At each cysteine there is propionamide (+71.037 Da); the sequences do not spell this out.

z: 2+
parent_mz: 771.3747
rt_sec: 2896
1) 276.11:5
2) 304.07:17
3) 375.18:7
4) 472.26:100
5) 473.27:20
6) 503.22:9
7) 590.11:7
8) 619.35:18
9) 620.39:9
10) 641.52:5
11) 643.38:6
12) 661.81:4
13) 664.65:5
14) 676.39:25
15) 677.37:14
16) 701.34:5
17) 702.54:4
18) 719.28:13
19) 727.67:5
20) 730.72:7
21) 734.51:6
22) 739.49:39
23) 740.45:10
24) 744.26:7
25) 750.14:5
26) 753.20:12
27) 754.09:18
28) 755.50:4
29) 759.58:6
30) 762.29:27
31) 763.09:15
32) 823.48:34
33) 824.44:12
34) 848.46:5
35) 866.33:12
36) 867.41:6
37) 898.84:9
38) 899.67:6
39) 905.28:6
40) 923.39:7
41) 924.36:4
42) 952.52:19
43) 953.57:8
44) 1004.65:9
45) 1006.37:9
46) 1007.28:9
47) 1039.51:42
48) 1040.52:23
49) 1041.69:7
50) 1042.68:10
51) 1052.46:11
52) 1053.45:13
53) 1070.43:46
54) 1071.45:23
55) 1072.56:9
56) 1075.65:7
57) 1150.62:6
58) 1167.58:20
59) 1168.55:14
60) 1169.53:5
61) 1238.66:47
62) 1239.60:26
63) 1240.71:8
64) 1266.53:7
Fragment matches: 472.26 = y4 | 1238.66 = y11 | 1070.43 = b10 | 1039.51 = y9 | 823.48 = y7 | 762.29 = precursor-H2O²⁺ | 1239.60 = y11 isotope | 676.39 = y6 | 1071.45 = b10 isotope | 1040.52 = y9 isotope | 1167.58 = y10 | 473.27 = y4 isotope | 952.52 = y8 | 619.35 = y5 | 304.07 = b3 | 1168.55 = y10 isotope | 677.37 = y6 isotope | 719.28 = b7 | 1053.45 = b10-NH3 | 824.44 = y7 isotope | 866.33 = b8 | 1052.46 = b10-H2O | 503.22 = b5 | 620.39 = y5 isotope | 953.57 = y8 isotope | 590.11 = b6 | 1266.53 = b12 | 923.39 = b9 | 867.41 = b8 isotope | 905.28 = b9-H2O | 701.34 = b7-H2O | 848.46 = b8-H2O | 924.36 = b9 isotope
Match: M(ox)GVAQSEFGFPVTR (very high)
Calculated monoisotopic mass: 1540.7344 Da
Error: +0.3 ppm
Explained intensity: 71%
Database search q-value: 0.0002
Precursor neutral mass: 1540.735 Da
Residues whose order the peaks leave open: M1-V3, P11-V12, T13-R14

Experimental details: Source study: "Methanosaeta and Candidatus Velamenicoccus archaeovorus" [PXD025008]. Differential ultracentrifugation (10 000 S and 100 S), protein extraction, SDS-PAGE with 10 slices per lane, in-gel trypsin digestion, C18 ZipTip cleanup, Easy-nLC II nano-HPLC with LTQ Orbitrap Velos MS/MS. Recorded for this sample: run type: fraction series; organism: Methanosaeta and Candidatus Velamenicoccus archaeovorus (enrichment culture); material: cells; medium: methanogenic medium with limonene as carbon source; extract: 10 000 S pellet (10kS cells); fraction: gel slice 02. The proteins were cleaved with trypsin. Fragmentation: CID; instrument: LTQ Orbitrap Velos. Fragment masses are of low resolution, good to about 0.5 m/z.